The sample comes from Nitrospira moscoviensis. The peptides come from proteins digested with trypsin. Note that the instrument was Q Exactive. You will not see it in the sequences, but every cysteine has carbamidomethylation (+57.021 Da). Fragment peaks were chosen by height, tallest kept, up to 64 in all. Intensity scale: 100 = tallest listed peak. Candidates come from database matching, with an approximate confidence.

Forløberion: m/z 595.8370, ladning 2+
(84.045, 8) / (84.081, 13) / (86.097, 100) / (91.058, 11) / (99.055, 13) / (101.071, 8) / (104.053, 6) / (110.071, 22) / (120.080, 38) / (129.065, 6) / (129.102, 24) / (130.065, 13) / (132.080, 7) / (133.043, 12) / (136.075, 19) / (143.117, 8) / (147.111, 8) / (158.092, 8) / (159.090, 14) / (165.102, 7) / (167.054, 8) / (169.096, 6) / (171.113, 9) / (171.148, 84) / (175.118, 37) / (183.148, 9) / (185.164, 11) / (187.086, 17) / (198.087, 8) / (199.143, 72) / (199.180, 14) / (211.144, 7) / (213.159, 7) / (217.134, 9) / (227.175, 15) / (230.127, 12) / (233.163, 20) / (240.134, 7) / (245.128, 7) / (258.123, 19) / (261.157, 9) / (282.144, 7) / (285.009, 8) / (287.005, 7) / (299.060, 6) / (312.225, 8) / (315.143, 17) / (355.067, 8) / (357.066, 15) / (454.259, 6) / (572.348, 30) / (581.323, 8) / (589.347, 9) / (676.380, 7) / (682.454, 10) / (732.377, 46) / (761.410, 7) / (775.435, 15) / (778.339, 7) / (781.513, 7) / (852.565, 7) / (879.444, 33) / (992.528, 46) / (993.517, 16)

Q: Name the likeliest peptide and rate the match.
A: VVLFCGGLGLR, very high

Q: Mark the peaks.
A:
  86.10 imm(L/I)
  120.08 imm(F)
  133.04 imm(C(cam))
  143.12 internal GL-CO
  158.09 y1-NH3
  171.11 internal GL
  171.15 a2
  175.12 y1
  185.16 internal VL-CO
  199.14 b2
  213.16 internal VL
  233.16 internal LF-CO
  261.16 internal LF
  312.23 b3
  572.35 y6
  732.38 y7
  879.44 y8
  992.53 y9